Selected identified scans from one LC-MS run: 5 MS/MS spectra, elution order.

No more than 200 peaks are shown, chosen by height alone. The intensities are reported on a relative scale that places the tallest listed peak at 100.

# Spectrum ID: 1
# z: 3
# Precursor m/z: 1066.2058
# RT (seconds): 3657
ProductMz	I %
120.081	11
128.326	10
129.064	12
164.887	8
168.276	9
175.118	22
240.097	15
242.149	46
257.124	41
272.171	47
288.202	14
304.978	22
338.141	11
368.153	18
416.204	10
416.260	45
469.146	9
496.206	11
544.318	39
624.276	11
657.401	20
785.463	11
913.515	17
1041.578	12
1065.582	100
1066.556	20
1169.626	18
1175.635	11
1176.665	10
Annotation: 175.118 y1 +R, 288.202 y2 +L, 416.260 y3 +Q, 544.318 y4 +Q, 657.401 y5 +L, 785.463 y6 +Q, 913.515 y7 +Q, 1041.578 y8 +Q, 1169.626 y9 +Q, 242.149 b2 +LQ, 257.124 int. QQ, 120.081 immonium F
Best hit: LQLSSAFQQQQQQQQQQQQQQLQQLR
Match confidence: 0.90
Could also be: n/a

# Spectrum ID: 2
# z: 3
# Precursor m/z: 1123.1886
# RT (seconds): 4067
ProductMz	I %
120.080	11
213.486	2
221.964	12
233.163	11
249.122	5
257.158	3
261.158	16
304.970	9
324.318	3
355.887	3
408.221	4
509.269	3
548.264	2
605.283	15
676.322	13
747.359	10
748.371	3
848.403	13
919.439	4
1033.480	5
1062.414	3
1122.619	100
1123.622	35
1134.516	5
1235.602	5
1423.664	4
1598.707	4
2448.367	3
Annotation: 548.264 y5, 605.283 y6 +G, 676.322 y7 +A, 747.359 y8 +A, 848.403 y9 +T, 919.439 y10 +A, 1033.480 y11 +N, 1134.516 y12 +T, 1423.664 y15 +STT, 261.158 b2 +FL, 408.221 b3 +F, 509.269 b4 +T, 257.158 y2-H2O, 233.163 a2, 249.122 int. FT, 120.080 immonium F
Best hit: FLFTPLSTSATAASSSSNSSSTTTNATAAGSGEQK
Match confidence: 0.90
Could also be: n/a

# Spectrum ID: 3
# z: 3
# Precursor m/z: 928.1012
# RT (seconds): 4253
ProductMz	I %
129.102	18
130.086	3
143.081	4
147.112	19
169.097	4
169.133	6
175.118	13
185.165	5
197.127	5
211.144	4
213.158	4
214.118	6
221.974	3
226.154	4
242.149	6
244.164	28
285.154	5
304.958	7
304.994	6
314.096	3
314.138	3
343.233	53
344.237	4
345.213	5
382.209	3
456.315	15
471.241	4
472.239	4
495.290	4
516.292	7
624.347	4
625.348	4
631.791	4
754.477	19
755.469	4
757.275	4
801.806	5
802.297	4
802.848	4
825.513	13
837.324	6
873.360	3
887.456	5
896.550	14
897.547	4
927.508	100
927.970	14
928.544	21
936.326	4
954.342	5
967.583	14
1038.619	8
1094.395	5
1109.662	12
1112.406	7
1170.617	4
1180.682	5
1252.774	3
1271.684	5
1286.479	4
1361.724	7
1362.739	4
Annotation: 147.112 y1 +K, 343.233 y3 +PV, 456.315 y4 +L, 754.477 y8, 825.513 y9 +A, 896.550 y10 +A, 967.583 y11 +A, 1038.619 y12 +A, 1109.662 y13 +A, 1180.682 y14 +A, 954.342 b12, 1112.406 b14 +SA, 1286.479 b16 +SS, 129.102 y1-H2O, 130.086 y1-NH3, 936.326 b12-H2O, 1094.395 b14-H2O, 143.081 int. AA, 169.133 int. PV-CO, 185.165 int. VL-CO, 197.127 int. PV, 211.144 int. LP, 213.158 int. VL, 214.118 int. AAA, 242.149 int. AAV, 285.154 int. AAAA, 344.237 y3+i, 897.547 y10+i
Best hit: SGGGGC(+57.02)GGGGSYSASSSSAAAAAAAAGAAVLPVK
Match confidence: 0.90
Could also be: n/a

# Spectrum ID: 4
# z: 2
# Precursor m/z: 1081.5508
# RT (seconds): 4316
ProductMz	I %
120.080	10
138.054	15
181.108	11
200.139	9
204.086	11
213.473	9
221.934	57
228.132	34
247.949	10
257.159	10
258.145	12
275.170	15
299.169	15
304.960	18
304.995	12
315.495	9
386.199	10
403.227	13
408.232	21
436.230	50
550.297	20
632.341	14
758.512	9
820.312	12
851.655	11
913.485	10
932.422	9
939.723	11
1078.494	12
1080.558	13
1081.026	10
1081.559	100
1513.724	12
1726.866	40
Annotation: 275.170 y2 +QK, 403.227 y3 +Q, 550.297 y4 +F, 1726.866 y14, 228.132 b2 +NL, 299.169 b3 +A, 436.230 b4 +H, 632.341 b6 +PV, 1513.724 b13, 257.159 y2-H2O, 258.145 y2-NH3, 386.199 y3-NH3, 200.139 a2, 408.232 a4, 120.080 immonium F
Best hit: NLAHPVIQNFSYEVFQQK
Match confidence: 0.90
Could also be: n/a

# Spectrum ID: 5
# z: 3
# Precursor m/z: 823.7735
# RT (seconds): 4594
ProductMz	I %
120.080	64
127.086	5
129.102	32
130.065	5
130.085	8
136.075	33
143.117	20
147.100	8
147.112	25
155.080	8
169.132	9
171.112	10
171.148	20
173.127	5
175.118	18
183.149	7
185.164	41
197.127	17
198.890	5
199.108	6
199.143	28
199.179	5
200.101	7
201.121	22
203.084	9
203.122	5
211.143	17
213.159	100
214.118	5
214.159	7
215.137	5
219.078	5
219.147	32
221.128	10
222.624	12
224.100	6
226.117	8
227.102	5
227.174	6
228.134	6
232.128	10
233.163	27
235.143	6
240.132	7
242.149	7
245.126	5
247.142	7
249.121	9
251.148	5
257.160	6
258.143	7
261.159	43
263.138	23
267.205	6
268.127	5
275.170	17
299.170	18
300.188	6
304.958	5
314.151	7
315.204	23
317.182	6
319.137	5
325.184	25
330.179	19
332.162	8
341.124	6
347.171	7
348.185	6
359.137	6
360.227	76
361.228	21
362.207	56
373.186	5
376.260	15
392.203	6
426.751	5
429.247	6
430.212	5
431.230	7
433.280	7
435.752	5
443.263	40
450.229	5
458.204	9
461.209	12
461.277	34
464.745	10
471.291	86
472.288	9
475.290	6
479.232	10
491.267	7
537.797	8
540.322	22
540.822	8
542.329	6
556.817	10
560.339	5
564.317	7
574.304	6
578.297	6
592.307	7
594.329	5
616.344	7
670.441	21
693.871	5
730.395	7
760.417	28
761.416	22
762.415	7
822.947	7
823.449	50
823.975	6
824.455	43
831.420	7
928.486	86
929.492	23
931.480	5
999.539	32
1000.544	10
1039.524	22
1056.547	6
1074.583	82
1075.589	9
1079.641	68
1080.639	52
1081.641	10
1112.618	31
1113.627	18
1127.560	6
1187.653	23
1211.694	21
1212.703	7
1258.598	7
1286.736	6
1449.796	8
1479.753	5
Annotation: 147.112 y1 +K, 275.170 y2 +Q, 471.291 y4 +PV, 730.395 y6 +C(+57.02)V, 928.486 y8 +PT, 464.745 y8(2+), 1056.547 y9 +Q, 257.160 b2 +KQ, 435.752 b8(2+), 999.539 b9 +E, 1112.618 b10 +L, 556.817 b10(2+), 1211.694 b11 +V, 129.102 y1-H2O, 130.085 y1-NH3, 258.143 y2-NH3, 1039.524 y9-NH3, 240.132 b2-NH3, 120.080 b2-H2O(2+), 426.751 b8-H2O(2+), 491.267 b9-H2O(2+), 325.184 int. PVQ, 341.124 int. PTC(+57.02)-H2O, 359.137 int. PTC(+57.02), 430.212 int. VMAQ, 458.204 int. PTC(+57.02)V, 929.492 y8+i, 1000.544 b9+i, 1113.627 b10+i, 1212.703 b11+i
Best hit: KQALQSLTELVMAQPTC(+57.02)VPVQK
Match confidence: 0.90
Could also be: n/a

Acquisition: Organism of origin: Mus musculus. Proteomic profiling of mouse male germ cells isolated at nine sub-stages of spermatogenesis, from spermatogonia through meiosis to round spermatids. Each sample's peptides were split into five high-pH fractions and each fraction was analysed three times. Sample details: material: male germ cells; fraction: fraction 5. Digestion of the proteins employed trypsin. Fragmentation by HCD; spectra measured on Q Exactive HF.